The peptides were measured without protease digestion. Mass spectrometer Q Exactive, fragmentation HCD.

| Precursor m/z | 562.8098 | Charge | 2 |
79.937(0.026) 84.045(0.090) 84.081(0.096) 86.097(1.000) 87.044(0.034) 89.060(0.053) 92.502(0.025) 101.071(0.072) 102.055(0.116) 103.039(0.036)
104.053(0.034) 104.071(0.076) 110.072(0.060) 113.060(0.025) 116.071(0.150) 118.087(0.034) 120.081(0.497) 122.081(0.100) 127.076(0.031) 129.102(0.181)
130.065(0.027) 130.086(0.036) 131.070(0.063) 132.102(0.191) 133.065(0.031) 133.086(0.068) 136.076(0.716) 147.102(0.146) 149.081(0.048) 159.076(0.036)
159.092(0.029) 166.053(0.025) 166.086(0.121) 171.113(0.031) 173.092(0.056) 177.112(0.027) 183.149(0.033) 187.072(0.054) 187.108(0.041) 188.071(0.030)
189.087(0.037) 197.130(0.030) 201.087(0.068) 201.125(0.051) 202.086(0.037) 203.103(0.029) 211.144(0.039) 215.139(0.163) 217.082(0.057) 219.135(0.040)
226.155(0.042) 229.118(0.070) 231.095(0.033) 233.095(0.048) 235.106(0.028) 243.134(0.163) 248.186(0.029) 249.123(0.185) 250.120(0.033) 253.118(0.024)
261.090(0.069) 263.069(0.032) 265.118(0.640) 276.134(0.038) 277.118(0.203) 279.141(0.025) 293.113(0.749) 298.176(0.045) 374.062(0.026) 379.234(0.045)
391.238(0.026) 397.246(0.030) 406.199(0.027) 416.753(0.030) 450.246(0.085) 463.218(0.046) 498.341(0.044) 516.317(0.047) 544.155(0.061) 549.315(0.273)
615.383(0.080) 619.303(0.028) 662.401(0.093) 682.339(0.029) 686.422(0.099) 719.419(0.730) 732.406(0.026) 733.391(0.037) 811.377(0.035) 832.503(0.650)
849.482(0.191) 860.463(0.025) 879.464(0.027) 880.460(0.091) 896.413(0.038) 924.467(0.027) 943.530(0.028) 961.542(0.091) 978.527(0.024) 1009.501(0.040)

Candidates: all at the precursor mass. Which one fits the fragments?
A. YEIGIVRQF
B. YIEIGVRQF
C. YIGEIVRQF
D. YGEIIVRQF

Candidate A. b and y ions matched: 11 for A, 6 for B, 6 for C and 6 for D.

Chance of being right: 99%
What each peak is: 84.045 is imm. E-H2O, 86.097 is imm. L/I, 101.071 is imm. Q, 102.055 is imm. E, 120.081 is imm. F, 136.076 is imm. Y, 166.086 is y(1), 171.113 is int. IG, 215.139 is int. EI-CO, 243.134 is int. EI, 265.118 is a(2), 276.134 is y(2)-H2O, 277.118 is y(2)-NH3, 293.113 is b(2), 406.199 is b(3), 416.753 is y(7)^2+, 450.246 is y(3), 463.218 is b(4), 549.315 is y(4), 662.401 is y(5), 719.419 is y(6), 832.503 is y(7), 943.530 is y(8)-H2O, 961.542 is y(8)